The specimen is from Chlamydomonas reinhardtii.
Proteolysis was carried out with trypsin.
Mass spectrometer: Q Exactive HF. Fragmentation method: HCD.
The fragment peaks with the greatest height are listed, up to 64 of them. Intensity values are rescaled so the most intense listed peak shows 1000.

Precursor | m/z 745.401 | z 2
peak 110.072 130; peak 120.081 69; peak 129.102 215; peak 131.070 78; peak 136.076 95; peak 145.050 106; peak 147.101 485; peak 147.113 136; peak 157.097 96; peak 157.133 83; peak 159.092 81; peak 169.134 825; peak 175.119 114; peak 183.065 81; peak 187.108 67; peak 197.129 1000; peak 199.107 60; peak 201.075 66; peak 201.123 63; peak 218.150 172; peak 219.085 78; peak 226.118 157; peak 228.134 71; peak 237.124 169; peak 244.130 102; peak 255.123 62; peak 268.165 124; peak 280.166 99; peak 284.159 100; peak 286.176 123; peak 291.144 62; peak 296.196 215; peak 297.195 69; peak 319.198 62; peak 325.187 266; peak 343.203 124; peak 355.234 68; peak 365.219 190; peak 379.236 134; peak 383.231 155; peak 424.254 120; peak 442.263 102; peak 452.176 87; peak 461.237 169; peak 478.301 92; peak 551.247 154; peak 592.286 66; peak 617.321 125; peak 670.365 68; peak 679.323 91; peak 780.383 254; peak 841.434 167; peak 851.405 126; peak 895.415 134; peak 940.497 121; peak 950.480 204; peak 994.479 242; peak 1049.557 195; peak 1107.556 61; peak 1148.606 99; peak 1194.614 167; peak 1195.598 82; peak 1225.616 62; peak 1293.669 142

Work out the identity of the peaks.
{"147.113": "y_1", "218.150": "y_2", "461.237": "y_5", "617.321": "y_7", "780.383": "y_8", "895.415": "y_9", "994.479": "y_10", "1107.556": "y_11", "1194.614": "y_12", "1293.669": "y_13", "197.129": "b_2", "296.196": "b_3", "383.231": "b_4", "129.102": "y_1-H2O", "201.123": "y_2-NH3", "365.219": "b_4-H2O", "478.301": "b_5-H2O", "169.134": "a_2", "355.234": "a_4", "157.097": "int. GV", "187.108": "int. VS", "228.134": "int. VGA", "268.165": "int. VVS-H2O", "286.176": "int. VVS", "136.076": "immonium Y"}

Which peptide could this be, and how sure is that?
PVVSIVDYGVGADAK - confident, 99%